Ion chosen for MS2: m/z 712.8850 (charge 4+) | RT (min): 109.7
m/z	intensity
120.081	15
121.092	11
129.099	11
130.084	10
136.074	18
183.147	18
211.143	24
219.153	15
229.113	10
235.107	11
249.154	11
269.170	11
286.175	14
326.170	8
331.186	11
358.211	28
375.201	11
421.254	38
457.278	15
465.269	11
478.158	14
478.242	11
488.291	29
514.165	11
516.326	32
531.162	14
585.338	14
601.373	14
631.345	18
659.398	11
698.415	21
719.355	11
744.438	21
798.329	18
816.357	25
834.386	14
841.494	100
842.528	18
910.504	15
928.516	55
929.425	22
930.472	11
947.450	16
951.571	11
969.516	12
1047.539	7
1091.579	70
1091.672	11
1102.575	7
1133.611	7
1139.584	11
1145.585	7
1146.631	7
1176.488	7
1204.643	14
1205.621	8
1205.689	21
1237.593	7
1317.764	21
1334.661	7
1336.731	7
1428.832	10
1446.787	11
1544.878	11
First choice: ATIANM[+15.9949]DTIPLFVQLLYSPLDNVKR
Posterior probability: 90%
Modifications: oxidation on M6; Chemical formula: C129H210N32O38S; Calculated mass: 2847.5205 Da; Intensity explained: 58%; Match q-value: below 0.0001; Order not shown by the fragments: A1-I3, A4-I9, P10-F12, V13-Q14, N22-R25
Fragment assignments:
mz,ion
516.326,y4
631.345,y5
744.438,y6
841.494,y7
421.254,y7++
928.516,y8
1091.579,y9
1317.764,y11
1544.878,y13
286.175,b3
947.450,b9
910.504,y8-H2O
816.357,b8-H2O
929.425,b9-H2O
1139.584,b11-H2O
183.147,int(IP-CO)
211.143,int(IP)
326.170,int(PLD)
358.211,int(PLF)
375.201,int(FVQ)
457.278,int(PLFV)
478.158,int(NM[+15.9949]DT)
585.338,int(PLFVQ)
120.081,imm F
136.074,imm Y

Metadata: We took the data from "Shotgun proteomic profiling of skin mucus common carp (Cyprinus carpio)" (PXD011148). The sample was obtained from Cyprinus carpio. The sample: material: skin mucus; treatment: non-exposed control; group: non-exposed control. Protein digestion was performed with trypsin. The data come from TripleTOF 5600.